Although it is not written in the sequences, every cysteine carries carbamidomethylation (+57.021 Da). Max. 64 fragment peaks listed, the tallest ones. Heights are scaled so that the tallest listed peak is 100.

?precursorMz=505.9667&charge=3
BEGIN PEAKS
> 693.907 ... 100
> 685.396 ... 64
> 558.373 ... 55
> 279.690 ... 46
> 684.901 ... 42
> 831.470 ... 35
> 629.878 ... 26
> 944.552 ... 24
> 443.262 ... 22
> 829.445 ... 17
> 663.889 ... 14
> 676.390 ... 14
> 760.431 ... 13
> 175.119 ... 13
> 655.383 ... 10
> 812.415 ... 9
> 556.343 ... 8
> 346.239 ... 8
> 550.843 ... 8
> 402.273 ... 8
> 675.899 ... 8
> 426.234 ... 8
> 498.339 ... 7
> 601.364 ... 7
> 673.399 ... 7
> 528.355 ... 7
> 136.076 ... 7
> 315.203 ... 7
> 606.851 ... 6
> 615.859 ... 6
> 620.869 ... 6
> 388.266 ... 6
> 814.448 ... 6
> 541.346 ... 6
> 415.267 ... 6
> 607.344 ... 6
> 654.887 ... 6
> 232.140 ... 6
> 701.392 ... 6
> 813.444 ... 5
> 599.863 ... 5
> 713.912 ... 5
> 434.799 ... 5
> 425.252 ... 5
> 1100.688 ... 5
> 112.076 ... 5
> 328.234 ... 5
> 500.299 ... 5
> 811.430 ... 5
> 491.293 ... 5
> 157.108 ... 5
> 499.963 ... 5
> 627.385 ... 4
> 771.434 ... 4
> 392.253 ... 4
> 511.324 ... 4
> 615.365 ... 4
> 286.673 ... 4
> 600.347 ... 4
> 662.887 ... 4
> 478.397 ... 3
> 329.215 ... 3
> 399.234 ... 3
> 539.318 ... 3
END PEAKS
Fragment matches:
  175.12 y1
  232.14 y2
  388.27 y3
  558.37 y5
  279.69 y5++
  673.40 y6
  760.43 y7
  831.47 y8
  944.55 y9
  1100.69 y10
  550.84 y10++
  601.36 y11++
  629.88 y12++
  693.91 y13++
  286.67 b5++
  157.11 y1-H2O
  541.35 y5-NH3
  655.38 y6-H2O
  814.45 y8-NH3
  620.87 y12-H2O++
  684.90 y13-H2O++
  685.40 y13-NH3++
  499.96 precursor-H2O+++
  315.20 int GTK[+28.0313]
  443.26 int QGTK[+28.0313]
  500.30 precursor-H2O+++ isotope
Candidates: {"[+28.0313]-TQGTK[+28.0313]IASDGLK[+28.0313]GR": "90%"}
Mods: dimethylation on the N-terminus, dimethylation on K5 and dimethylation on K12; Molecular formula: C65H118N20O21; Precursor error: +0.2 ppm; Cleavages seen: 12 of 13

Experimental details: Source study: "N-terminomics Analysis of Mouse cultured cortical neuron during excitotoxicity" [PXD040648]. Taxon: Mus musculus. Sample details: strain: C57BL/6; material: primary cortical neurons (embryonic, 7 days in vitro); medium: neurobasal medium with B27; extract: N-terminal peptide enrichment (TAILS); fraction: fraction 2. Digestion protease: trypsin. How were the spectra acquired? On LTQ Orbitrap, using HCD.